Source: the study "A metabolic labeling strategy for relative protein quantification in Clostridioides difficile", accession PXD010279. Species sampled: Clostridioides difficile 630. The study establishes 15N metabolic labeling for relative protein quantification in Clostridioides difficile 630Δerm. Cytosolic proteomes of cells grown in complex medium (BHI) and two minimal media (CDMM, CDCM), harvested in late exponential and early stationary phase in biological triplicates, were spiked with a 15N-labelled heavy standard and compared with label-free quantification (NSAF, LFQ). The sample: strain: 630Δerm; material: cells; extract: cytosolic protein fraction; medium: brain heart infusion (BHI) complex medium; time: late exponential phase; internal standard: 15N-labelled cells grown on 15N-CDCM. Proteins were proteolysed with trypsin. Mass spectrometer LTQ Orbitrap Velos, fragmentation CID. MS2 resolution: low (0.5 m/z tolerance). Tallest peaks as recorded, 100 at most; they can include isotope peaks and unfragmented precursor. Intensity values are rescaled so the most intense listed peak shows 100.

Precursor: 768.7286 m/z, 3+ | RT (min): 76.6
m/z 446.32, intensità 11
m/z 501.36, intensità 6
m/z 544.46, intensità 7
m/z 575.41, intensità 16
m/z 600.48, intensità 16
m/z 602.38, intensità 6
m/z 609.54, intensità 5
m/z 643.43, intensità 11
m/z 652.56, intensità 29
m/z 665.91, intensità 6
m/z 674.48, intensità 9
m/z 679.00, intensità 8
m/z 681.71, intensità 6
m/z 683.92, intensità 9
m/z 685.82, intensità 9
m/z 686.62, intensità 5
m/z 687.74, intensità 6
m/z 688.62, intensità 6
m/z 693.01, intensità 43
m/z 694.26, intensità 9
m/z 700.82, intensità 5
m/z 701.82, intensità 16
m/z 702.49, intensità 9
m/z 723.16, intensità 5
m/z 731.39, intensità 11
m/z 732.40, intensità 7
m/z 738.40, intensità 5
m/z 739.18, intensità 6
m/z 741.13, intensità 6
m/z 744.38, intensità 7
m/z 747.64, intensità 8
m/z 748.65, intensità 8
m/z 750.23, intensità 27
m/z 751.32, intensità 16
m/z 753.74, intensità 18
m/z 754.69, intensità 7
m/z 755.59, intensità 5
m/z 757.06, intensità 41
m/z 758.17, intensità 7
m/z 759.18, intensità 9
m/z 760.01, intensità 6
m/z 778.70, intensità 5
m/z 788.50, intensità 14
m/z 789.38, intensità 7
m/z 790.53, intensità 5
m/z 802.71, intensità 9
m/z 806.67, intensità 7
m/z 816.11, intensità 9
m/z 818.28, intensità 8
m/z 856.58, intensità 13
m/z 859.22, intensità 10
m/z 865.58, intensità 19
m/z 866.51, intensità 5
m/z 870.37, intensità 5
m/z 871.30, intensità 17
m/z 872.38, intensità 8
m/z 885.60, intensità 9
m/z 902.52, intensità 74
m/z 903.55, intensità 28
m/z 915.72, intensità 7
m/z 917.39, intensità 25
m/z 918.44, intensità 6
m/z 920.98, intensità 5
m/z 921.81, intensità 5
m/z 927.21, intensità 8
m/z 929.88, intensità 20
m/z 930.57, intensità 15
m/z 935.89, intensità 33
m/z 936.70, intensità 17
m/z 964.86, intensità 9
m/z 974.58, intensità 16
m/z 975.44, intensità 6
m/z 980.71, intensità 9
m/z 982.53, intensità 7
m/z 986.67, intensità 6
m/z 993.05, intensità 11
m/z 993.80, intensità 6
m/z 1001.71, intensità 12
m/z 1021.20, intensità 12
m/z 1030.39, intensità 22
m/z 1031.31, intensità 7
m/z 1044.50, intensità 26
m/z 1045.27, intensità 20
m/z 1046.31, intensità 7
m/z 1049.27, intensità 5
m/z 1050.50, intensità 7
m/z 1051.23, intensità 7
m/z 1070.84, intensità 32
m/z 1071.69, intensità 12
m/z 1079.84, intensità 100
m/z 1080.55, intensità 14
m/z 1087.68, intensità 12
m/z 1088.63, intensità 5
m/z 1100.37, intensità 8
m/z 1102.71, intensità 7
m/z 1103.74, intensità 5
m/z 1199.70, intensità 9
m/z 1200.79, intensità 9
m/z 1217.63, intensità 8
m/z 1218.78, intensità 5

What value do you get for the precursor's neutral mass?
The value is 2303.164 Da, the product of (m/z − 1.00728) and 3.

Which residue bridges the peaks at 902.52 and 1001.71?
The gap comes to 99.19. The residue that fits is valine (V), residue mass 99.07.

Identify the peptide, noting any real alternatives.
KENEVMSVGLDTVNNVESLVK
Assignment confidence: secure, 99%

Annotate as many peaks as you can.
ion	m/z
y4+	446.32
b10++	544.46
y5+	575.41
b5+ or y11-H2O++	600.48
y11++	609.54
b12++	652.56
y12++	665.91
y6+	674.48
b13-H2O++	693.01
b13++	701.82
b6+	731.39
b14++	759.18
y7+	788.50
y7+ iso1	789.38
b15++	816.11
b16++	865.58
y8+	902.52
y8+ iso1	903.55
b8+	917.39
b8+ iso1	918.44
b9+	974.58
b9+ iso1	975.44
y9+	1001.71
b19++	1030.39
b20-H2O++	1070.84
b20++	1079.84
b10+	1087.68
y10+	1102.71
y10+ iso1	1103.74
y11+	1217.63
y11+ iso1	1218.78

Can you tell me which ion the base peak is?
mz=1079.84; ion=b20++; description=the first 20 residues (KENEVMSVGLDTVNNVESLV), charge 2+

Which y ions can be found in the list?
y4, y5, y6, y7, y8, y9, y10, y11 and y12.

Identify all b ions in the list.
b6, b8, b9, b10, b12, b13, b14, b15, b16, b19 and b20.